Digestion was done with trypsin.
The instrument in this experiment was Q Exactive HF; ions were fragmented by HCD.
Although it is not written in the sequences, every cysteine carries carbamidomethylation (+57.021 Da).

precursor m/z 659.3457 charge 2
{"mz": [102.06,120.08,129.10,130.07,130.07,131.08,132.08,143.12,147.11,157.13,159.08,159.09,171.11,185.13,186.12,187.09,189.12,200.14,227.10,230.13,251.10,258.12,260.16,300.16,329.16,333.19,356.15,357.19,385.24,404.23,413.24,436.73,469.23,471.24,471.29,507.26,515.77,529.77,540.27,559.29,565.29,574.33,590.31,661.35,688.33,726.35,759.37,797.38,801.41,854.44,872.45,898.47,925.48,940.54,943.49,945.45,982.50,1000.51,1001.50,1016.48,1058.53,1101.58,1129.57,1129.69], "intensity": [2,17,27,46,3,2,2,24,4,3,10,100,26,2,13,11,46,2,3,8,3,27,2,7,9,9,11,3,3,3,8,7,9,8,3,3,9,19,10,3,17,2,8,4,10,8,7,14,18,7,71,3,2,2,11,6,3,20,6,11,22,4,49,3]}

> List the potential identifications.
FGKPEEIAWAVA 0.99

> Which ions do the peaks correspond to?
{"Imm-W": 159.09, "b8": 872.45, "b10": 1129.57, "y2": 189.12, "int AW": 258.12, "y2-H2O": 171.11, "b9": 1058.53, "b9^2+": 529.77, "b7": 801.41, "b10^2+": 565.29, "Imm-F": 120.08, "int GK": 186.12, "b2-H2O": 187.09, "int PEE": 356.15, "b6": 688.33, "int PEEIA": 540.27, "int PEEI": 469.23, "b3": 333.19, "int AWA": 329.16, "int PEEIAW": 726.35, "int AW-CO": 230.13, "b8-H2O": 854.44, "b8^2+": 436.73, "a10": 1101.58, "int WAV": 357.19, "int PE": 227.10, "b5": 559.29, "int IA-CO": 157.13, "Imm-E": 102.06, "int IA": 185.13, "y3": 260.16}

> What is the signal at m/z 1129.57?
Ion b10 is the peak at m/z 1129.57: the first 10 residues (FGKPEEIAWA), charge 1+.

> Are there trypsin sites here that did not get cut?
None.